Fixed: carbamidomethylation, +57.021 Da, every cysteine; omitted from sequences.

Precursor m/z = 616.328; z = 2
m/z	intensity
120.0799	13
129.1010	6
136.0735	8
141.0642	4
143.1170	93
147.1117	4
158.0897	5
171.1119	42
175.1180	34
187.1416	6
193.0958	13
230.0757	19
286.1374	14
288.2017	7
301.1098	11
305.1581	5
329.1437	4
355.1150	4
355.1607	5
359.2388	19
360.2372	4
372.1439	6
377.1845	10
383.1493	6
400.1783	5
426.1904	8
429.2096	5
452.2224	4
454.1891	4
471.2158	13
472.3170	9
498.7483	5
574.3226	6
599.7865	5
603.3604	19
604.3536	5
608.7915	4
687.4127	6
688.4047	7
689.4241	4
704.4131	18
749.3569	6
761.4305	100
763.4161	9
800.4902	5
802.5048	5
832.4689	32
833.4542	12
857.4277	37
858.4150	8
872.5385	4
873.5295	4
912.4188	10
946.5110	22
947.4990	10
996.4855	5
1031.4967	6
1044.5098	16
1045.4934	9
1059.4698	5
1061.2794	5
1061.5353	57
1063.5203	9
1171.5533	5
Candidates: {"AVDNAGTMIAIR": "99%"}
Mods: none | Monoisotopic mass: 1230.6391 Da | Cleavages seen: 10 of 11 | Protein: Proteasome subunit alpha type-3 (pas-7, Q09583) | Species: Caenorhabditis elegans
Peak annotations:
761.43: y7
143.12: a2
1061.54: y10
171.11: b2
175.12: y1
832.47: y8
946.51: y9
603.36: y5
230.08: int DN
359.24: y3
704.41: y6
1044.51: y10-NH3
286.14: b3
471.22: b5
472.32: y4
288.20: y2
383.15: b4-NH3
158.09: y1-NH3
400.18: b4
329.14: int VDN
454.19: b5-NH3

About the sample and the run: Sample species: Caenorhabditis elegans. Embryo extracts incubated with GFP-Trap beads, washed, boiled in SDS buffer, SDS-PAGE and in-gel digestion; nanoLC (C18, 73-min gradient) on Orbitrap Exploris 480 with FAIMS Pro (CV -45/-65), DDA, label-free quantification. Sample conditions: material: embryos; treatment: heat stress (26 °C); extract: GFP-Trap immunoprecipitation. Enzyme: trypsin. These are HCD spectra acquired on Orbitrap Exploris 480.